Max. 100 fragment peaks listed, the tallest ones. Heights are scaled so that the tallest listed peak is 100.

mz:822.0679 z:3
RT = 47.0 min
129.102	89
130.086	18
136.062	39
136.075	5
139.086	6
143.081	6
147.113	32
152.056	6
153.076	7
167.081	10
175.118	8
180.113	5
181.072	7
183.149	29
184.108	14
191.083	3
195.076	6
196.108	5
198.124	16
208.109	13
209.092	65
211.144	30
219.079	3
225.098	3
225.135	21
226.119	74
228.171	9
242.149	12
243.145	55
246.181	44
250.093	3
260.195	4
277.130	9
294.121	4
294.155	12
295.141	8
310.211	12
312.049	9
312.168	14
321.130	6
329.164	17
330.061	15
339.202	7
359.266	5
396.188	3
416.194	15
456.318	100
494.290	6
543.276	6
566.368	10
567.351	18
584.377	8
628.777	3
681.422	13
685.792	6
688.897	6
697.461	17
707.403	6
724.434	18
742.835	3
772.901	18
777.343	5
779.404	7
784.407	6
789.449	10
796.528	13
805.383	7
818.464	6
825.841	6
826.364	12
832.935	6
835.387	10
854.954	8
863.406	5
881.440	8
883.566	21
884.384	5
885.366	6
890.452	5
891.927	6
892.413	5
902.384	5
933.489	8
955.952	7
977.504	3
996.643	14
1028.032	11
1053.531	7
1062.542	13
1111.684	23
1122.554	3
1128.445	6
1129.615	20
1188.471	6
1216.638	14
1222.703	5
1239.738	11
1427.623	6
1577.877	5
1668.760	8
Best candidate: NKS[Phospho]TSSAMGGSHQDLSVIQPIVK [0.95]
Share of listed intensity explained: 57% | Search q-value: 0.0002 | From protein: Rab-3A-interacting protein (Rab3ip, Q68EF0) | Location: 238-260 | Protein's organism: Mus musculus | Measured neutral mass: 2463.182 Da
Peak annotations: y4 456.318, y1-H2O 129.102, b2-NH3 226.119, b2 243.145, y2 246.181, y1 147.113, int PI 211.144, int PI-CO 183.149, y10 1111.684, b2-H2O 225.135, y8 883.566, y5-NH3 567.351, y1-NH3 130.086, y6 697.461, b3-H3PO4 312.168, y9 996.643, y7 796.528, y21-H3PO4 2+ 1062.542, int PIV 310.211, int IQ 242.149, y20 2+ 1028.032, y11 1239.738, y15 2+ 789.449, b17-H3PO4 2+ 835.387, y2-H2O 228.171, y16 2+ 854.954, y5 584.377, int IQP 339.202, b19-H3PO4 2+ 955.952, b14-H3PO4 2+ 685.792, y12 2+ 688.897, b16-H2O 2+ 825.841, b18-H3PO4 2+ 891.927, y3 359.266, y15 1577.877, b17 2+ 884.384, y11-NH3 1222.703, int SH 225.098, y19 2+ 977.504

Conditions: Organism(s): Mus musculus. Sample details: extract: phosphopeptides (titanium dioxide enrichment). Digestion: trypsin. Run on Q Exactive.